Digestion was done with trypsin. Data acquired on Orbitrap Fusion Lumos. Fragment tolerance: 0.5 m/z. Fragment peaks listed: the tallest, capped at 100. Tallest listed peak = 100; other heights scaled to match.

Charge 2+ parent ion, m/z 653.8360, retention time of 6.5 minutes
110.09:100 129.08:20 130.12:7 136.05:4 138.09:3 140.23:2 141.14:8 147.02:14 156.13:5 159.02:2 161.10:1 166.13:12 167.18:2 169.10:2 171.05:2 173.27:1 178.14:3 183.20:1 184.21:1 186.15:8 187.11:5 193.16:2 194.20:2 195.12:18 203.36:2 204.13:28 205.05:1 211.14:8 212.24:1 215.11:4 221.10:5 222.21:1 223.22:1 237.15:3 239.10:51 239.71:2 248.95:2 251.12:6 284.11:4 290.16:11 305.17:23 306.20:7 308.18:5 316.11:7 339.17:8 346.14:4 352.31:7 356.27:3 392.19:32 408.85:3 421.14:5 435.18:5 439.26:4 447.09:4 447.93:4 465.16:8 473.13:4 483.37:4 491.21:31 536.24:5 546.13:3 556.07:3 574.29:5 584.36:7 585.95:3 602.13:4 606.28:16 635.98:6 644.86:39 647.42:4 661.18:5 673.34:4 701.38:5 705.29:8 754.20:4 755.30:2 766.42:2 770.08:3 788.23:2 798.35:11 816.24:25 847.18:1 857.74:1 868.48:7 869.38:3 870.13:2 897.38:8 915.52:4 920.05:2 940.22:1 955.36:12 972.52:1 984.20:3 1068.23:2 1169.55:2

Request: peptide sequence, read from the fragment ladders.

The precursor, m/z 653.8360 with charge state 2+, has neutral mass 1305.657 Da.

The y ions, taken from the C-terminus, build up from water plus a proton (19.018):
y1 147.02: +128.00 = K/Q
y2 204.13: +57.11 = G
y3 305.17: +101.04 = T
y4 392.19: +87.02 = S
y5 491.21: +99.02 = V
y6 606.28: +115.07 = D
y7 705.29: +99.01 = V
y8 868.48: +163.19 = Y
y9 955.36: +86.88 = S
Interval from the last y ion to the full peptide (MH+): 351.30 = residues not identified by this step

b fragments, read from the N-terminus, starting with one proton (1.007):
b2 239.10: +238.09 = a gap consistent with H + T
b3 352.31: +113.21 = L/I
b4 439.26: +86.95 = S
b6 701.38: +262.12 = a gap consistent with D + F, or D + M(+15.99), or M + M, or V + Y
b7 816.24: +114.86 = D
b8 915.52: +99.28 = V

Reading, N- to C-terminus: [238.09]LSYVDVSTG(K/Q) (unresolved stretches are given as masses). L stands for leucine or isoleucine, which have the same mass.

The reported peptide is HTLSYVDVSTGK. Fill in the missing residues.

- HT: calculated 238.107, observed 238.09
Peptide mass: 1305.656 Da (calculated).

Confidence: near certain, 99%
Fragment assignments:
129.08,y1-18
136.05,imm. Y
147.02,y1
186.15,y2-18
204.13,y2
211.14,a2
221.10,b2-18
239.10,b2
305.17,y3
352.31,b3
392.19,y4
421.14,b4-18
439.26,b4
491.21,y5
574.29,a5
584.36,b5-18
606.28,y6
644.86,prec-18^2
673.34,a6
701.38,b6
705.29,y7
798.35,b7-18
816.24,b7
868.48,y8
869.38,y8 13C
897.38,b8-18
915.52,b8
955.36,y9